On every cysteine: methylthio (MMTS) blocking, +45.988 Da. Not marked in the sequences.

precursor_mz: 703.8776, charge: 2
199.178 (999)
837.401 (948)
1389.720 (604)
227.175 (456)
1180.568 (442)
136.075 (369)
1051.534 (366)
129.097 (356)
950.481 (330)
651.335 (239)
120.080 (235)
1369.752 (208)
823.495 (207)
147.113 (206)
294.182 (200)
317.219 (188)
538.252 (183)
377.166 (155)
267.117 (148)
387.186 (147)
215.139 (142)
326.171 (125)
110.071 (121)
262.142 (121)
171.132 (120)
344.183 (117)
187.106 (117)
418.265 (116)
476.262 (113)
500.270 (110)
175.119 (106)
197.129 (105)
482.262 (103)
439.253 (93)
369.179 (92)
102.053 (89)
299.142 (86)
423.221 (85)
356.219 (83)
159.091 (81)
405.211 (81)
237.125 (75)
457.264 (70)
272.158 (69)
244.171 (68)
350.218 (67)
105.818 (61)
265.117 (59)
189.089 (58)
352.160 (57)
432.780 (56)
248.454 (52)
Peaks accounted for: 147.113 y(1) | 294.182 y(2) | 423.221 y(3) | 538.252 y(4) | 651.335 y(5) | 837.401 y(7) | 950.481 y(8) | 1051.534 y(9) | 1180.568 y(10) | 227.175 b(2) | 356.219 b(3) | 457.264 b(4) | 405.211 y(3)-H2O | 439.253 b(4)-H2O | 199.178 a(2) | 197.129 internal TL-H2O | 215.139 internal TL | 326.171 internal LET-H2O | 344.183 internal LET | 120.080 imm(F)
Putative peptide: LLETLGELDEFK (0.99)
Mods: none | Molecular formula: C64H103N13O22 | Calculated mass: 1405.7341 Da | Explained intensity: 56% | Bonds covered: 9 of 11 | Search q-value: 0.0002 | Observed mass: 1405.741 Da | Order taken from the database: G6-E7

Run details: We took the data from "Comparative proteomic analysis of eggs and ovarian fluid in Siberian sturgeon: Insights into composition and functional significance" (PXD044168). In terms of species, the sample is from Acipenser baerii. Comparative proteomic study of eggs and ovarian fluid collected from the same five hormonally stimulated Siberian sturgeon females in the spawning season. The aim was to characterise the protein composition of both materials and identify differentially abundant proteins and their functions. The enzyme used for digestion was trypsin. The peptides were measured on Orbitrap Exploris 480.